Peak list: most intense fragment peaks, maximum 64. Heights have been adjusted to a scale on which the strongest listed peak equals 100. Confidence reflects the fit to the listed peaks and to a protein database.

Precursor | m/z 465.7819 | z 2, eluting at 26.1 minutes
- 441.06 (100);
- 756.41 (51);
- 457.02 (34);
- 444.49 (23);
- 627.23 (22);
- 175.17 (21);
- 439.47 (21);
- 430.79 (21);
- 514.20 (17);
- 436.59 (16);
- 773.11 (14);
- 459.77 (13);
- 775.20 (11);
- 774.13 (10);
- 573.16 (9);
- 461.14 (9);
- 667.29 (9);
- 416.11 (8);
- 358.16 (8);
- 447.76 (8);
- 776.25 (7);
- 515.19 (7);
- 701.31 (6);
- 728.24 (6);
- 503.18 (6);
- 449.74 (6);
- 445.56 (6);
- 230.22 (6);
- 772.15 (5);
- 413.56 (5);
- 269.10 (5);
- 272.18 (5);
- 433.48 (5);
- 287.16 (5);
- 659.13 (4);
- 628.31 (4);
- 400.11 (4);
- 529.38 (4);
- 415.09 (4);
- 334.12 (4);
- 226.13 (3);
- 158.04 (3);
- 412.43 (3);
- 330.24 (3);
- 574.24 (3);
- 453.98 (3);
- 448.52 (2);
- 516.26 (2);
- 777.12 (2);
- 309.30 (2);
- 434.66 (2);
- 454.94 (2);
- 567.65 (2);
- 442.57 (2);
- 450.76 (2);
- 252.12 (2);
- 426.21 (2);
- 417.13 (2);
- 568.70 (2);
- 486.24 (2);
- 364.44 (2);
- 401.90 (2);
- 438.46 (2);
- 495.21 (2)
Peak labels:
175.17: y1 +R
628.31: b4
756.41: b6 +AG
158.04: y1-NH3
416.11: b2 or y4
457.02: parent-H2O^2
Top hit: (+229.16)-ADVIAGR (0.30) or another sequence or form (0.70)

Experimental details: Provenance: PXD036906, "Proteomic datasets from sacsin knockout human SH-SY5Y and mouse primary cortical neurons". The sample under study is from Mus musculus. Proteins were cut into peptides with trypsin. Fragmentation used: CID. Fragments were measured at unit resolution, so match them within 0.5 m/z.